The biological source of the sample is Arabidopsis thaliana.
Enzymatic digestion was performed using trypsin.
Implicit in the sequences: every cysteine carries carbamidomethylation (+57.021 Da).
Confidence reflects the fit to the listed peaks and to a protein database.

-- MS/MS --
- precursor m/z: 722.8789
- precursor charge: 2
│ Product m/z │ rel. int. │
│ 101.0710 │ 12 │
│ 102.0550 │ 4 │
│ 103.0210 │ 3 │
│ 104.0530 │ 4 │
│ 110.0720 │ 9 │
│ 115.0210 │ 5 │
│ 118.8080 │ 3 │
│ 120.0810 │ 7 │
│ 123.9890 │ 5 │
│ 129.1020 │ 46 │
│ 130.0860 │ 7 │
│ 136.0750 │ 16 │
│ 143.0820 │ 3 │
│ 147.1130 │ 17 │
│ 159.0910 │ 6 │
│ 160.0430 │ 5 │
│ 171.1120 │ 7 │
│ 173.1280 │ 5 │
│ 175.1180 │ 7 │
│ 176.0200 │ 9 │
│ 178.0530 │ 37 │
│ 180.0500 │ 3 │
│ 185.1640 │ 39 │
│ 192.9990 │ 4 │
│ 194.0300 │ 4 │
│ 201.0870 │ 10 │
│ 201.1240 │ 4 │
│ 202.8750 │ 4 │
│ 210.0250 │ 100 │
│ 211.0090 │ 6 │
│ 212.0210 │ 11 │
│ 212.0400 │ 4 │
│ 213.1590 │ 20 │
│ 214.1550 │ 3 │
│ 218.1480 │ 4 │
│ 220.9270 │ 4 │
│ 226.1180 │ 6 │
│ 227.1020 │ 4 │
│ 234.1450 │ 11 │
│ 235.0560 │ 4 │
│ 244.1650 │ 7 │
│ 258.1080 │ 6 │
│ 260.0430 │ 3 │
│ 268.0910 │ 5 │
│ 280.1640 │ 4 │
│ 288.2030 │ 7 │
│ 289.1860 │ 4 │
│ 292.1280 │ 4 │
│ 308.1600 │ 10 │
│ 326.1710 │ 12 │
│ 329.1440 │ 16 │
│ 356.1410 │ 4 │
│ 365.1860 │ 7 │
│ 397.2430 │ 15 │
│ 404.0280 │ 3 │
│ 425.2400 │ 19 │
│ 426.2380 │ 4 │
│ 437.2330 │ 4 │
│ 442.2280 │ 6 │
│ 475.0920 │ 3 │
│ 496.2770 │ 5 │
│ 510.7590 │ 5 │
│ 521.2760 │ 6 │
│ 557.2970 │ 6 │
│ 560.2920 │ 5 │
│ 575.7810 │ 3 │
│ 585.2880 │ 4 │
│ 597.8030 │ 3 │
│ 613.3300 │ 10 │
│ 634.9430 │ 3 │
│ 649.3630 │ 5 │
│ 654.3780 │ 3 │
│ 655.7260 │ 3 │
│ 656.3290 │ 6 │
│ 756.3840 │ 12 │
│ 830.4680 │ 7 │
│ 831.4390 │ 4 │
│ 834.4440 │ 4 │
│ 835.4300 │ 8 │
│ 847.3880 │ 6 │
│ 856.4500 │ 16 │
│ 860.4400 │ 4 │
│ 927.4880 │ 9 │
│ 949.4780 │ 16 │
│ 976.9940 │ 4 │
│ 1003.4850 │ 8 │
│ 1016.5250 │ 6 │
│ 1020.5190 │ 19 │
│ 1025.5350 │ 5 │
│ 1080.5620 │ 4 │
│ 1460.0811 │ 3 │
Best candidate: [Gln->pyro-Glu]-QTLVANADKGVMSK
Estimated probability: 99%
Could also be: none close
Modifications: cyclisation to pyroglutamate on the N-terminus
Calculated monoisotopic mass: 1443.7392 Da
Backbone bonds with an ion: 8 of 13
Observed mass: 1443.743 Da
Order taken from the database: Q1-L3, A7-K9, G10-V11
Ions assigned: immonium Q 101.07, immonium M 104.05, y1-H2O 129.10, y1-NH3 130.09, y1 147.11, y2 234.15, b3-H2O 308.16, b3 326.17, y3 365.19, a4 397.24, b4 425.24, b5 496.28, y10^2 510.76, y5 521.28, y11^2 560.29, y8 835.43, y9 949.48, y10-NH3 1003.49, y10 1020.52, b11 1080.56